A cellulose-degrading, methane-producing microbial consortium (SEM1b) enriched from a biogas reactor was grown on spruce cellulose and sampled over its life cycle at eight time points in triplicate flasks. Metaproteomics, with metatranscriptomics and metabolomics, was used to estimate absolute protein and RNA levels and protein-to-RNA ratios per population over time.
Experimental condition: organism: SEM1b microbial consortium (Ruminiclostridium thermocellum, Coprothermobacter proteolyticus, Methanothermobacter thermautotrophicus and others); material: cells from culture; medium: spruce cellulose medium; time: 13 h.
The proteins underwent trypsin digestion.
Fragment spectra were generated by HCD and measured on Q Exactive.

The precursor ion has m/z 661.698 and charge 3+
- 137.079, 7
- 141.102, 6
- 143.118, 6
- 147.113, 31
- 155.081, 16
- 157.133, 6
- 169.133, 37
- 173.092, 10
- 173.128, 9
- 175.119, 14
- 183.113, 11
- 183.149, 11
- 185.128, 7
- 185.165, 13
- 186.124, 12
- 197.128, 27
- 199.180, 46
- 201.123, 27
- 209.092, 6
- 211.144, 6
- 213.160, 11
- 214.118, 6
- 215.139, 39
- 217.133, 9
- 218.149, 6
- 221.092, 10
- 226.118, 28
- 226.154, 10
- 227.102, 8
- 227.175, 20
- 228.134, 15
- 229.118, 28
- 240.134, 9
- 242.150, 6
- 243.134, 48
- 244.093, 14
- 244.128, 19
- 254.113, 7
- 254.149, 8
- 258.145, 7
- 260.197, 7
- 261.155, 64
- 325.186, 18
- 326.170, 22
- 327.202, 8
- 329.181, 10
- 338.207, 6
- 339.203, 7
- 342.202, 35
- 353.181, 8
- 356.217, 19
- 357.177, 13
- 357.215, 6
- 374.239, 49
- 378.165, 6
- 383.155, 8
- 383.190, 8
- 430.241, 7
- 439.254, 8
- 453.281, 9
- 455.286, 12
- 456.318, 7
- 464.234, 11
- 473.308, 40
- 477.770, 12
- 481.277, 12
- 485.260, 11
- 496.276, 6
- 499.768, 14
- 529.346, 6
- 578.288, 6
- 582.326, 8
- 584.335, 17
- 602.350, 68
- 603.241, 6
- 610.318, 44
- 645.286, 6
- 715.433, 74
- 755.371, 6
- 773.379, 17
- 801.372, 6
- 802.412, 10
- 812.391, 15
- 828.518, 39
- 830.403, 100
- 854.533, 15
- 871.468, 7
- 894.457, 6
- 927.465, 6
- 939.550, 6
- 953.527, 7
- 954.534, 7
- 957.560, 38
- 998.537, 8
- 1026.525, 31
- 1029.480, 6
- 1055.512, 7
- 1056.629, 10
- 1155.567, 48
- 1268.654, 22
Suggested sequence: KVN[Ammonia-loss]GVEYGPVELIEVLNK
ID confidence: 70%
Assignments: 147.113 [y1], 155.081 [internal GP], 169.133 [internal PV-CO], 185.165 [internal VL-CO], 197.128 [internal PV], 199.180 [internal LI-CO], 201.123 [internal VE-CO], 211.144 [b2-NH3], 213.160 [internal VL], 215.139 [internal EL-CO], 221.092 [internal YG], 227.175 [internal LI], 228.134 [internal LN], 229.118 [internal VE], 243.134 [internal EL], 244.128 [y2-NH3], 254.113 [internal VN[Ammonia-loss]G], 254.149 [internal GPV], 261.155 [y2], 325.186 [b3], 326.170 [internal PVE], 327.202 [internal VLN], 338.207 [internal ELI-H2O], 342.202 [internal VEL], 353.181 [internal VN[Ammonia-loss]GV], 356.217 [internal ELI], 357.215 [y3-NH3], 374.239 [y3], 383.155 [internal N[Ammonia-loss]GVE], 383.190 [internal GPVE], 439.254 [internal PVEL], 453.281 [a5], 455.286 [internal VELI], 464.234 [b9^2+], 473.308 [y4], 481.277 [b5], 485.260 [internal ELIE], 578.288 [b11^2+], 582.326 [a6], 584.335 [y5-H2O], 602.350 [y5], 610.318 [b6], 715.433 [y6], 755.371 [b7-H2O], 773.379 [b7], 802.412 [a8], 812.391 [b8-H2O], 828.518 [y7], 830.403 [b8], 939.550 [y8-H2O], 957.560 [y8], 1026.525 [b10], 1056.629 [y9], 1155.567 [b11], 1268.654 [b12]